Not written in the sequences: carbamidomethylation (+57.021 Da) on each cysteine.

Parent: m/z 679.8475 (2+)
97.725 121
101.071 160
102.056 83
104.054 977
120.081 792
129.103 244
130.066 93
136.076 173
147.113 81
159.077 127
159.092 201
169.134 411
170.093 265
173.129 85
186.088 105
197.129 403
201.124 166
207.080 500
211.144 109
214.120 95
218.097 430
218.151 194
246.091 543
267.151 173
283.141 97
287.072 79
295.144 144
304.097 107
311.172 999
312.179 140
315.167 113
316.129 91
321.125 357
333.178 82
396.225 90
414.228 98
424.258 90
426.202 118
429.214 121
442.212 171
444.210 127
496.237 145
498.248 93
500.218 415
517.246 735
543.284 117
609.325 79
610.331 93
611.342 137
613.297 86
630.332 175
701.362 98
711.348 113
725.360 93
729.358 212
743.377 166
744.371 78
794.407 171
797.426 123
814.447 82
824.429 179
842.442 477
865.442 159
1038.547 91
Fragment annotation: 207.080 = y2, 321.125 = y3, 517.246 = y5, 630.332 = y6, 214.120 = b3, 543.284 = b6, 729.358 = b7, 842.442 = b8, 304.097 = y3-NH3, 500.218 = y5-NH3, 613.297 = y6-NH3, 283.141 = b4-H2O, 396.225 = b5-H2O, 711.348 = b7-H2O, 824.429 = b8-H2O, 129.103 = a2, 701.362 = a7, 814.447 = a8, 311.172 = internal PVN, 315.167 = internal GGSL, 424.258 = internal LPVN, 429.214 = internal LEW, 442.212 = internal PVNM, 102.056 = Imm-E, 104.054 = Imm-M, 159.092 = Imm-W
Hits: {"VGGSLEWLPVNMG": 0.99}
Elemental formula: C61H95N15O18S
Backbone bonds with an ion: 6 of 12
Protein's organism: Nematostella vectensis
Measured neutral mass: 1357.680 Da
Peptide ends: one end was not made by the enzyme
Order not fixed by the main ion series: V1-G3, S4-E6, P9-V10, M12-G13

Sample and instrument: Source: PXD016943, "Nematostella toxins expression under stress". Origin (species): Nematostella vectensis. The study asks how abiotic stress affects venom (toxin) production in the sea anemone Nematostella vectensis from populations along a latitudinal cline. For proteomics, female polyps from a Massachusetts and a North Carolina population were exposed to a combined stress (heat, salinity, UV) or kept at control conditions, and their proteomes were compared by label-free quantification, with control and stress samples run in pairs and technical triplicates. Conditions of this sample: material: whole polyps (3 females pooled); strain: North Carolina population; treatment: control (20 °C, normal conditions). Proteolytic enzyme: trypsin. MS/MS on Q Exactive, fragmentation by HCD.